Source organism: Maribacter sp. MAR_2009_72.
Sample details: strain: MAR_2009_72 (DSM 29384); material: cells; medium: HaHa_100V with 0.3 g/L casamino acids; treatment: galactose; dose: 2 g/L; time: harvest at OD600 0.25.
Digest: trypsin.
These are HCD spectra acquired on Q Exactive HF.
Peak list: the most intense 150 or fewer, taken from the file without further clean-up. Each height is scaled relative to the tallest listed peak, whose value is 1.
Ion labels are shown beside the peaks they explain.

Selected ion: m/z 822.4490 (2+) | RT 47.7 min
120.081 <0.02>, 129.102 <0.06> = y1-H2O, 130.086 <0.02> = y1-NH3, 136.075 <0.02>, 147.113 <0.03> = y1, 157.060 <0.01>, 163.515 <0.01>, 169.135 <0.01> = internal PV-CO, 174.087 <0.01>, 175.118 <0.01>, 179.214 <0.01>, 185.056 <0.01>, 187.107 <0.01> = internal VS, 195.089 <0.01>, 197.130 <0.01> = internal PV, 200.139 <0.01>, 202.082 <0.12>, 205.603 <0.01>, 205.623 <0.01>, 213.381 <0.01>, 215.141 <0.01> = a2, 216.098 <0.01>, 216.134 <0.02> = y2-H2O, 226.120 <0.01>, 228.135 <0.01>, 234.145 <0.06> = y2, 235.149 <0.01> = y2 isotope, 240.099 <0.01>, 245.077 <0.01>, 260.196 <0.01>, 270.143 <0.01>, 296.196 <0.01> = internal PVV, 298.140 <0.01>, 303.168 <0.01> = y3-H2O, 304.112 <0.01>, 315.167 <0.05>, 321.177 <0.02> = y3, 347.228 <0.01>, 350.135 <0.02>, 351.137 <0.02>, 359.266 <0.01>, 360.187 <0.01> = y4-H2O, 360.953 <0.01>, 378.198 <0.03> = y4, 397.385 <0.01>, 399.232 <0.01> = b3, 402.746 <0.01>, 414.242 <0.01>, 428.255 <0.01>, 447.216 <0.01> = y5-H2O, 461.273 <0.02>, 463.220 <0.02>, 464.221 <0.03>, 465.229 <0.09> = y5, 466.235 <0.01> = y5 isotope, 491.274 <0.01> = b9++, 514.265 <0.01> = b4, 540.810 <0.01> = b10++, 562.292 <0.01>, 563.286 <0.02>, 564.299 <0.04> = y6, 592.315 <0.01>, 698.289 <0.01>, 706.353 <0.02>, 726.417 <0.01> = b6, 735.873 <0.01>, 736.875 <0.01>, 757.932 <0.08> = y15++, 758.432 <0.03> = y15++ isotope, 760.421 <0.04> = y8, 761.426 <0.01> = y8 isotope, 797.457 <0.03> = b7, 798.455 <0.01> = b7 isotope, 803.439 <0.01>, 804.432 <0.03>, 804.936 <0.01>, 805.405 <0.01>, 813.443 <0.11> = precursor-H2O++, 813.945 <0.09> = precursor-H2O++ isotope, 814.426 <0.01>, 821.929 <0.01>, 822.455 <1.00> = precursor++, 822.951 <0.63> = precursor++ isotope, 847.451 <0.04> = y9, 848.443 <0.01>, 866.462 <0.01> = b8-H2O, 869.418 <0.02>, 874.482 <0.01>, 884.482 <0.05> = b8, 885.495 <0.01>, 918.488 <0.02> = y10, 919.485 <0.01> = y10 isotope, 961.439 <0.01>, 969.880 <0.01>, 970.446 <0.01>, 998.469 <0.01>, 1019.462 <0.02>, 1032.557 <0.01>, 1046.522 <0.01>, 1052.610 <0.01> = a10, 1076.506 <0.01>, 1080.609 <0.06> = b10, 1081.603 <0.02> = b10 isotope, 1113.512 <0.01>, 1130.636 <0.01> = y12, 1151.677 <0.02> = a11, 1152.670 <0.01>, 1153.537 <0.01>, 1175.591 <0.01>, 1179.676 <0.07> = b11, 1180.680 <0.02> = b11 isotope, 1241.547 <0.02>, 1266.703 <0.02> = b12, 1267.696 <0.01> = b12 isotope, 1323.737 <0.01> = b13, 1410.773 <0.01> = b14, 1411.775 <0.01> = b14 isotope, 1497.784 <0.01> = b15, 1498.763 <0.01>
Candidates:
1. ELRDVLASPVVSGSSK, confident
Modifications: none
Formula: C70H122N20O25
Theoretical neutral mass: 1642.8890 Da
Error: -3.4 ppm
Matched intensity: 76%